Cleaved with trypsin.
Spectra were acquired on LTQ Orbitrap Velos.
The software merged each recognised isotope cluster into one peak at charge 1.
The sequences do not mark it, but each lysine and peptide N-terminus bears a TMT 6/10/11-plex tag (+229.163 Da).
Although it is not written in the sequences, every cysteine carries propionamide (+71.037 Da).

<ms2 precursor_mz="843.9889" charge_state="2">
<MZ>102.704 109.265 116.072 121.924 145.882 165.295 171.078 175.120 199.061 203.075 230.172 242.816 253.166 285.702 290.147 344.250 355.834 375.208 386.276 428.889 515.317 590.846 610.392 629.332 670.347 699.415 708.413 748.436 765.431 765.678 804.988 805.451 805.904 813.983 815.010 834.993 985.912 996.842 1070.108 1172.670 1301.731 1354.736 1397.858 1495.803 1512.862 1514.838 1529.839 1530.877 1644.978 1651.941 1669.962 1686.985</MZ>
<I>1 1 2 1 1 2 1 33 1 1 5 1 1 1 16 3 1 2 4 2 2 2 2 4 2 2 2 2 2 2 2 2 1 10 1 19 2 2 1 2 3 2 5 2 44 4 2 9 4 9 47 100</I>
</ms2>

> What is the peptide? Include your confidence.
REWKPLEDR
Match probability: 90%
Could also be: none close

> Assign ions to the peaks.
175.120 y(1) | 230.172 cleaved tag | 290.147 y(2) | 386.276 b(1) | 515.317 b(2) | 629.332 y(5) | 699.415 b(7)++ | 748.436 b(8)-NH3++ | 834.993 p-H2O++ | 1172.670 y(7) | 1301.731 y(8) | 1397.858 b(7) | 1512.862 b(8) | 1686.985 p

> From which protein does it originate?
Choline transporter-like protein 1 (Slc44a1, Q6X893), residues 15 to 23.

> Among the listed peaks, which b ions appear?
b1, b2, b7 and b8.

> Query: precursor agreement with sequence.
Error in ppm: +0.8 (calculated m/z 843.9882).

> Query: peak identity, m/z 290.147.
m/z 290.147 = y(2); the last 2 residues (DR), charge 1+.